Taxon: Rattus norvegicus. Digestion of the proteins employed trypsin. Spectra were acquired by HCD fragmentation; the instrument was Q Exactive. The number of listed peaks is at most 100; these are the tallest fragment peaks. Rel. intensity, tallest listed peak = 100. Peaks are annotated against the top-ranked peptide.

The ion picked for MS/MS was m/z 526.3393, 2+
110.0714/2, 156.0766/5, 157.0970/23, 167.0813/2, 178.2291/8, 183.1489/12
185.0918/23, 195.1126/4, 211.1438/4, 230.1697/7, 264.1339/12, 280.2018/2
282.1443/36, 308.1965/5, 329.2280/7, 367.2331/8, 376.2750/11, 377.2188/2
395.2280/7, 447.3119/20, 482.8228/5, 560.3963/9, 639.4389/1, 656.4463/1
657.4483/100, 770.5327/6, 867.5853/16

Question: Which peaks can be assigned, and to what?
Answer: 657.4483 y4; 282.1443 b3; 185.0918 b2; 157.0970 a2; 447.3119 y2; 867.5853 y6; 183.1489 PI-28 internal; 264.1339 b3-18; 376.2750 y1; 560.3963 y3; 367.2331 a4; 395.2280 b4; 329.2280 y4(2+); 230.1697 whole tag; 770.5327 y5; 482.8228 y7(2+); 308.1965 PPI internal; 195.1126 PP internal; 211.1438 PI internal; 167.0813 b2-18; 377.2188 b4-18; 639.4389 y4-18

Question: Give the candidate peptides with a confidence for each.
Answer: SPPIPLAK(tmt)
Reliability: 0.99

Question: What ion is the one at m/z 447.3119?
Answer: Identity of m/z 447.3119: y2 - the last 2 residues (AK), charge 1+.

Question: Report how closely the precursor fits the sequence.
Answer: The theoretical value, m/z 526.3393, yields a relative error of 0.0 ppm.

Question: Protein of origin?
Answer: Protein disulfide-isomerase A4 (Pdia4, P38659), residues 225 to 232.